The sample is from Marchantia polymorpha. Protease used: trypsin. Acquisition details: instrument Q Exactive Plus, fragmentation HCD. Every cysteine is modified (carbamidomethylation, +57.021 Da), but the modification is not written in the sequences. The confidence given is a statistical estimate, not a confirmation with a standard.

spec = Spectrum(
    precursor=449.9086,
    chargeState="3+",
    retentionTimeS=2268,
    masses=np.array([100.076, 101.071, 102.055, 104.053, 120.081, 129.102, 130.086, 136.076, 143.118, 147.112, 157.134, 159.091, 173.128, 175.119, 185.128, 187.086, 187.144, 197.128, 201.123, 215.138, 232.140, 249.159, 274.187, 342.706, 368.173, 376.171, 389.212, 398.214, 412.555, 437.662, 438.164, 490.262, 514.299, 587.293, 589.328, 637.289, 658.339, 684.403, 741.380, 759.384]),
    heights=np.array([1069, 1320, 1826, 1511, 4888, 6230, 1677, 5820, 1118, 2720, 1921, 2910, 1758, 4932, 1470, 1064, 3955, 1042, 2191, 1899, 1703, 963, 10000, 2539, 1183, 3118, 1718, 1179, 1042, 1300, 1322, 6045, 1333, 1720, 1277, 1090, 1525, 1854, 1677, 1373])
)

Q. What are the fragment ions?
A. 102.055 = imm(E), 175.119 = y1, 274.187 = y2, 389.212 = y3, 490.262 = y4, 587.293 = b5, 589.328 = y5, 658.339 = b6, 741.380 = b7-H2O, 759.384 = b7

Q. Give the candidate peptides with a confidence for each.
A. KEISEATVTDVR
Match confidence: 99%
Alternatives: nothing close

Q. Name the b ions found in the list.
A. b5, b6 and b7.

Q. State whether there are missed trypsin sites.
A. Yes, 1: after K1.